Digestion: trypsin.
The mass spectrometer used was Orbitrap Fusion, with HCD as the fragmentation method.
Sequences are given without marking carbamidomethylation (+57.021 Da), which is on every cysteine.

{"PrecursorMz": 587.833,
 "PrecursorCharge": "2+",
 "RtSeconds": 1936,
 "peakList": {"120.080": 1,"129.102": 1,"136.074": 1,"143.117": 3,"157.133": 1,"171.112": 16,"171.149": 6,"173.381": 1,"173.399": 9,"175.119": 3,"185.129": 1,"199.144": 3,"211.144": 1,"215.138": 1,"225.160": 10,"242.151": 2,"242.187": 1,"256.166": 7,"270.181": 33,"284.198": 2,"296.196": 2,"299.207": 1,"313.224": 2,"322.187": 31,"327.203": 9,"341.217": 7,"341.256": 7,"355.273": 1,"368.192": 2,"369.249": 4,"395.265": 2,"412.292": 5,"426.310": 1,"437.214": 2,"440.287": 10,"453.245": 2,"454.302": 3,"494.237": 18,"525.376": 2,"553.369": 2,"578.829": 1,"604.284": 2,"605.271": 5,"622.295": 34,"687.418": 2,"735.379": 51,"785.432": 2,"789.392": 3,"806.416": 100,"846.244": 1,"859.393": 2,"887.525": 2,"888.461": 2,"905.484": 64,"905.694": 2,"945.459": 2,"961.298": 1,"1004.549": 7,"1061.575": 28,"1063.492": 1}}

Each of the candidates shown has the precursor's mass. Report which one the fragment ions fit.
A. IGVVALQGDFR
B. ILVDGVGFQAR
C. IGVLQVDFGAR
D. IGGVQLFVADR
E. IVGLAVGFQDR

IGVVALQGDFR, listed as A.

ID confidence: confident, 99%
Fragment matches: y1 175.119, y2 322.187, y3 437.214, y4 494.237, y5 622.295, y6 735.379, y6²⁺ 368.192, y7 806.416, y8 905.484, y8²⁺ 453.245, y9 1004.549, y10 1061.575, b2 171.112, b3 270.181, b4 369.249, b5 440.287, b6 553.369, y5-H2O 604.284, y5-NH3 605.271, y7-NH3 789.392, y8-NH3 888.461, a2 143.117, a3 242.187, a4 341.256, a5 412.292, a6 525.376, p-H2O²⁺ 578.829, int. AL-CO 157.133, int. VV-CO 171.149, int. AL 185.129, int. VV 199.144, int. LQ 242.151, int. GVV 256.166, int. VAL 284.198, int. GVVA 327.203, Imm-F 120.080